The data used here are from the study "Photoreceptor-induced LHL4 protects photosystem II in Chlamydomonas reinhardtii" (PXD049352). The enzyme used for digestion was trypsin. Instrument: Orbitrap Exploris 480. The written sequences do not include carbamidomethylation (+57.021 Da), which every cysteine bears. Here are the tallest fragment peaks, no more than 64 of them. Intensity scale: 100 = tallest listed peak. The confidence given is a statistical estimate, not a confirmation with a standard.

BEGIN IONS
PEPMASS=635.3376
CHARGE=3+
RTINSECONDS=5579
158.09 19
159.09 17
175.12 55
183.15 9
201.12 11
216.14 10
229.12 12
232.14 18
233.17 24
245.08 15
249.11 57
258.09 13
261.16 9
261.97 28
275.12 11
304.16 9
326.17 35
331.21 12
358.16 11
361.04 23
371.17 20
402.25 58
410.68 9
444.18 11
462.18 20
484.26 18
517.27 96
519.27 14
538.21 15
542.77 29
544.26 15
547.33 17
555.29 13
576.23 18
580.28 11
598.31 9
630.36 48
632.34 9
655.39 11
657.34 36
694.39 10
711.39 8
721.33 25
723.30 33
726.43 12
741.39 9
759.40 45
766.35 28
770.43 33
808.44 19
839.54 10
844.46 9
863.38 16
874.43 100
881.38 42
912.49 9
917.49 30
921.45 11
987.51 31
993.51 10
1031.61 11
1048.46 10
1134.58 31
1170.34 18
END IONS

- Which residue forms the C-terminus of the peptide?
  R, arginine.

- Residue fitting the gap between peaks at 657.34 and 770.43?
  The residue matching the gap of 113.09 is leucine or isoleucine (L/I), residue mass 113.08.

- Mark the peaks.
  175.12 (y1), 232.14 (y2), 331.21 (y3), 402.25 (y4), 517.27 (y5), 630.36 (y6), 759.40 (y7), 874.43 (y8), 987.51 (y9), 1134.58 (y10), 216.14 (b2), 544.26 (b5), 657.34 (b6), 770.43 (b7), 917.49 (b8), 158.09 (y1-17), 741.39 (y7-18), 201.12 (int. ID-28), 229.12 (int. ID), 233.17 (int. IF-28), 245.08 (int. DE), 258.09 (int. PC), 261.16 (int. IF), 358.16 (int. IDE), 371.17 (int. PCI), 484.26 (int. PCII)

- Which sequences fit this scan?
  SKAPCIIFIDEIDAVGR (0.99)

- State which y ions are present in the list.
  y1, y2, y3, y4, y5, y6, y7, y8, y9 and y10.

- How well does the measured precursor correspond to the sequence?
  Calculation gives m/z 635.3364, hence an error of +1.9 ppm.

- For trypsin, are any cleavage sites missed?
  Yes, 1: after K2.

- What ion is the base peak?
  m/z: 874.43 | Ion: y8 | Description: the last 8 residues (DEIDAVGR), charge 1+